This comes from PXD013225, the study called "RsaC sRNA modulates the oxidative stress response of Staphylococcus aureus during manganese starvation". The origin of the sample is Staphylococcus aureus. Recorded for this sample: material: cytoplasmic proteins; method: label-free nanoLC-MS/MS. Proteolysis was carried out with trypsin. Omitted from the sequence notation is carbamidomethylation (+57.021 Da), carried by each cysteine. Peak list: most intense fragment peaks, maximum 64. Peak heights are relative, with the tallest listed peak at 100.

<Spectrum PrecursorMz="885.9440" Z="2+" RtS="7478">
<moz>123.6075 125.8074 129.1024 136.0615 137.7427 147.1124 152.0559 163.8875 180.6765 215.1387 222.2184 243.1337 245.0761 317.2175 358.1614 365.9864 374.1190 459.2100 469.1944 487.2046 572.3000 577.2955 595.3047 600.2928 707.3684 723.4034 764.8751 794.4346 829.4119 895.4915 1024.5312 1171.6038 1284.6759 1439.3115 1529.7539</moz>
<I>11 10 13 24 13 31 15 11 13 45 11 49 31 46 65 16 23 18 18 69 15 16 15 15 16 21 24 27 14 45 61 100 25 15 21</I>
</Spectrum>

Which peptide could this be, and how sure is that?
IEDELFETAKYDGIK
Confidence: 0.99
Not ruled out: none

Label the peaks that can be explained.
[(129.1024, "y1-H2O"), (147.1124, "y1"), (215.1387, "a2"), (243.1337, "b2"), (245.0761, "internal ED"), (317.2175, "y3"), (358.1614, "b3"), (374.1190, "internal EDE"), (459.2100, "a4"), (469.1944, "b4-H2O"), (487.2046, "b4"), (577.2955, "y5-H2O"), (595.3047, "y5"), (600.2928, "b5"), (707.3684, "y12²⁺"), (723.4034, "y6"), (764.8751, "y13²⁺"), (794.4346, "y7"), (829.4119, "y14²⁺"), (895.4915, "y8"), (1024.5312, "y9"), (1171.6038, "y10"), (1284.6759, "y11")]

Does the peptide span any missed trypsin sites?
The chain stayed uncut after K10, which makes 1.

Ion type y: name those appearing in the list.
y1, y3, y5, y6, y7, y8, y9, y10, y11, y12, y13 and y14.